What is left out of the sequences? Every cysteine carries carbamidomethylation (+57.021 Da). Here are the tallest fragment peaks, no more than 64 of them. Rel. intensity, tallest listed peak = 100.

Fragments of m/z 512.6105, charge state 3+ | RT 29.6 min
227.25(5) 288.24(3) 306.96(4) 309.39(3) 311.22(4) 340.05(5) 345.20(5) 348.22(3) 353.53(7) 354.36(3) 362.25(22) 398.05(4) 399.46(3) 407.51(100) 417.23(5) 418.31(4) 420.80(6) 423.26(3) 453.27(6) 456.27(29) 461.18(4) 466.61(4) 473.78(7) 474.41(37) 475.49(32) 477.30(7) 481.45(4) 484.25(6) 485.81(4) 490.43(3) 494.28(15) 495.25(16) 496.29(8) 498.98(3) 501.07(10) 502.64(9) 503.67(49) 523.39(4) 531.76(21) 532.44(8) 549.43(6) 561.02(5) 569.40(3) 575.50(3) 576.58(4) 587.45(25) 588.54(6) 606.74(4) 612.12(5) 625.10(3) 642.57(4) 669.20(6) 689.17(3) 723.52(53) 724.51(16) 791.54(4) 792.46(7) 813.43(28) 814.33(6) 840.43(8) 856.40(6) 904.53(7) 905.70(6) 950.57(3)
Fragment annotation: 288.24 -> y2 | 417.23 -> y3 | 474.41 -> y4 | 587.45 -> y5 | 813.43 -> y7 | 407.51 -> y7^2 | 423.26 -> b4 | 723.52 -> b7 | 362.25 -> b7^2 | 531.76 -> b10^2 | 456.27 -> y4-H2O | 569.40 -> y5-H2O | 588.54 -> y5 iso1 | 724.51 -> b7 iso1 | 814.33 -> y7 iso1
Candidate: ATHITAQPEIGELR - 90%
Elemental formula: C66H110N20O22 | Calculated mass: 1534.8104 Da | Error: -0.4 ppm | Explained intensity: 52% | Bond coverage: 6 of 13 | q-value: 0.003 | Observed mass: 1534.810 Da | Order not shown by the fragments: A1-I4, T5-Q7, P8-E9, L13-R14

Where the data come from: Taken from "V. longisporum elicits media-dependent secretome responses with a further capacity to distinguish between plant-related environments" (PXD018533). Sample from Verticillium longisporum. Recorded for this sample: strain: Vl43; material: culture supernatant (exoproteome); medium: simulated xylem medium; time: 4 days in test medium after 4 days pre-culture. The protease here was trypsin. Fragment spectra were generated by CID and measured on LTQ Orbitrap Velos. Low-resolution MS/MS; allow 0.5 m/z on fragment masses.